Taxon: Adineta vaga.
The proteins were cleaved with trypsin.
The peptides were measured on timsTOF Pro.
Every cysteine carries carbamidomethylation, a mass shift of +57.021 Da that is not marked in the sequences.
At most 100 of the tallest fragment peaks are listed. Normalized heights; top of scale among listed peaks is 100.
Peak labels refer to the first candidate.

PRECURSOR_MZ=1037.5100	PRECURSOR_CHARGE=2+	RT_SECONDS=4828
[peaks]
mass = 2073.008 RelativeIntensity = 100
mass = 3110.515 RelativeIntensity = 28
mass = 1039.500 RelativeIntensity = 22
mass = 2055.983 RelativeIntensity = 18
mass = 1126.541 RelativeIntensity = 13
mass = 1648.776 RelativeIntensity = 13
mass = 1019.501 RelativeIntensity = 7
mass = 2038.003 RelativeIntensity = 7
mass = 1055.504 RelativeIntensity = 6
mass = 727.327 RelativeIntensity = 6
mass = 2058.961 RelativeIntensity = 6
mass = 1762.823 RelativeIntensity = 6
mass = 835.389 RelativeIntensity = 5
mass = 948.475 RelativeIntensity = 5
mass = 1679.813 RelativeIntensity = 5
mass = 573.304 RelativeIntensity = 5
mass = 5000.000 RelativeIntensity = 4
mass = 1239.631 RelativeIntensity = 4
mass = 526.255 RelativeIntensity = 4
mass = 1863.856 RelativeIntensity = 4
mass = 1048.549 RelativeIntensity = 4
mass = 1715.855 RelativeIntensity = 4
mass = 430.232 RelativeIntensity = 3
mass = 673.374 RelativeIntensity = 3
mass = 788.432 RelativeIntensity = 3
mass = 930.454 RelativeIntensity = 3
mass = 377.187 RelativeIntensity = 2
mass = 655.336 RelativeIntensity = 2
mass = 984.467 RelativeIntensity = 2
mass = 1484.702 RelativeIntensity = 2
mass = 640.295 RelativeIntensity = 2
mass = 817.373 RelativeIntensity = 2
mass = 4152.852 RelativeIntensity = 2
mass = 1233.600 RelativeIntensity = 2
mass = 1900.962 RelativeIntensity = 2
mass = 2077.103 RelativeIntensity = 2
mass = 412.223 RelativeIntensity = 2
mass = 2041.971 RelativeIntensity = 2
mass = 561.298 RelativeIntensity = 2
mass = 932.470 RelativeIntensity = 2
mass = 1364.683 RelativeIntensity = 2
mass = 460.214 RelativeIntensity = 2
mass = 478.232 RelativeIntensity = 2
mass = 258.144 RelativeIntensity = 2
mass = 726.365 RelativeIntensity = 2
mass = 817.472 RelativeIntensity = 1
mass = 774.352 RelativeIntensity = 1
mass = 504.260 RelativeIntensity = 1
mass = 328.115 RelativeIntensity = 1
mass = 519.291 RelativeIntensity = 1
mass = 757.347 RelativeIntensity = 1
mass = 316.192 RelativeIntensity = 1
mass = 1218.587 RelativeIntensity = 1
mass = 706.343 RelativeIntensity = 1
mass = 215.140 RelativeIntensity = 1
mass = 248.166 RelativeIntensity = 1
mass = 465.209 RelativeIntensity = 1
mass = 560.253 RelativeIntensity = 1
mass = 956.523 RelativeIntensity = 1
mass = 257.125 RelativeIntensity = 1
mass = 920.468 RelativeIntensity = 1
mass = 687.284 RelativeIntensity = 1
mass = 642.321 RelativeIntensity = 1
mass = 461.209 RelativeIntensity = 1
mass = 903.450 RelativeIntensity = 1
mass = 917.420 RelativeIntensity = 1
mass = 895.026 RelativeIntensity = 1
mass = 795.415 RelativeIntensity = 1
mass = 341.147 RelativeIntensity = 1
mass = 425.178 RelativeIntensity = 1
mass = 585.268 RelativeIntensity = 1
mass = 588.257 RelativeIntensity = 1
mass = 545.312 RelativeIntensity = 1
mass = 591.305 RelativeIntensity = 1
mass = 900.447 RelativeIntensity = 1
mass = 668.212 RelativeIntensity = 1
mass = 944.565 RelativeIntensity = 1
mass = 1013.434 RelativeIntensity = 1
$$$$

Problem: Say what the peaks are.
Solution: y(4) 526.255; y(5) 640.295; y(6) 727.327; y(9) 1055.504; y(10) 1126.541; y(11) 1239.631; b(3) 377.187; b(4) 478.232; b(5) 591.305; b(6) 706.343; b(7) 835.389; b(8) 948.475; b(9) 1019.501; y(2)-H2O 258.144; y(15)-H2O 1679.813; b(4)-H2O 460.214; b(4)-NH3 461.209; b(5)-H2O 573.304; b(7)-H2O 817.373; b(8)-H2O 930.454

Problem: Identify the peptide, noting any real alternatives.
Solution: FQTTIDEIASQLSNYSEK, probability 0.99

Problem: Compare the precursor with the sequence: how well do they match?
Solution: The m/z should be 1037.5024 in theory, so the error is +7.3 ppm.